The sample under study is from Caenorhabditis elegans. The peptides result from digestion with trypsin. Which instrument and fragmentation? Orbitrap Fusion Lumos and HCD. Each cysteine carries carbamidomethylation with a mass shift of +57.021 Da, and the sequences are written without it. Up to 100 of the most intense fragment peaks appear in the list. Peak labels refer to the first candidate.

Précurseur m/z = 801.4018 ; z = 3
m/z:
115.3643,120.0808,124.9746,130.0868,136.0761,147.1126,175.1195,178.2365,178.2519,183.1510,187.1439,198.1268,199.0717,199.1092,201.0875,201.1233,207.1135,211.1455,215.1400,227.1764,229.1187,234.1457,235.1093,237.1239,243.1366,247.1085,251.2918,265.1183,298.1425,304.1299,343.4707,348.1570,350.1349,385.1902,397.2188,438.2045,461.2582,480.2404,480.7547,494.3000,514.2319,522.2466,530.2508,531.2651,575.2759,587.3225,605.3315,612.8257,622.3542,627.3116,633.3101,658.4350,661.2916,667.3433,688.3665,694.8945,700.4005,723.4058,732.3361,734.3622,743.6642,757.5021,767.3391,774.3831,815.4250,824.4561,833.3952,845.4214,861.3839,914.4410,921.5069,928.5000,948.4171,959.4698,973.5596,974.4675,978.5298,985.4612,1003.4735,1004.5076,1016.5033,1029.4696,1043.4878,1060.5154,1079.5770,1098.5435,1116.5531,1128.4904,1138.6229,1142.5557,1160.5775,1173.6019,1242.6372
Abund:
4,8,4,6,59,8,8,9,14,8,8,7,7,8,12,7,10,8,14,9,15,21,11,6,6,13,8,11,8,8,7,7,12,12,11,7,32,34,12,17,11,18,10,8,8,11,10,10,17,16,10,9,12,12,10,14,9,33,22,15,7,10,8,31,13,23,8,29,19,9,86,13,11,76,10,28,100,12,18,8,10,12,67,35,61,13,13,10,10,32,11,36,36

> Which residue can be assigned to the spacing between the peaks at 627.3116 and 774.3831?
Gap of 147.0715 observed, consistent with residue mass 147.0684 for phenylalanine (F).

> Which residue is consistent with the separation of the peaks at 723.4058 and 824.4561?
Spacing 101.0503 -> threonine (T), residue mass 101.0477.

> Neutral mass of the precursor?
The value is 2401.184 Da, the product of (m/z − 1.00728) and 3.

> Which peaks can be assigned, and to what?
* 147.1126 = y1 +K
* 234.1457 = y2 +S
* 494.3000 = y4 +FL
* 622.3542 = y5 +Q
* 723.4058 = y6 +T
* 824.4561 = y7 +T
* 921.5069 = y8 +P
* 461.2582 = y8^2
* 978.5298 = y9 +G
* 1079.5770 = y10 +T
* 1242.6372 = y11 +Y
* 211.1455 = b2 +LP
* 397.2188 = b3 +W
* 627.3116 = b5 +TE
* 774.3831 = b6 +F
* 845.4214 = b7 +A
* 974.4675 = b8 +E
* 1160.5775 = b10 +SV
* 130.0868 = y1-NH3
* 605.3315 = y5-NH3
* 480.7547 = y9-H2O^2
* 612.8257 = y11-H2O^2
* 1043.4878 = b9-H2O
* 1142.5557 = b10-H2O
* 183.1510 = a2
* 199.1092 = int. PT
* 201.0875 = int. AE
* 201.1233 = int. LS
* 237.1239 = int. YT-CO
* 247.1085 = int. YT-H2O
* 265.1183 = int. YT
* 348.1570 = int. EFA
* 385.1902 = int. PWT
* 514.2319 = int. PWTE
* 688.3665 = int. PTTQFL
* 732.3361 = int. PWTEFA
* 120.0808 = immonium F
* 136.0761 = immonium Y

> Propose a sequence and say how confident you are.
#1 LPWTEFAESVYTGPTTQFLSK (confident)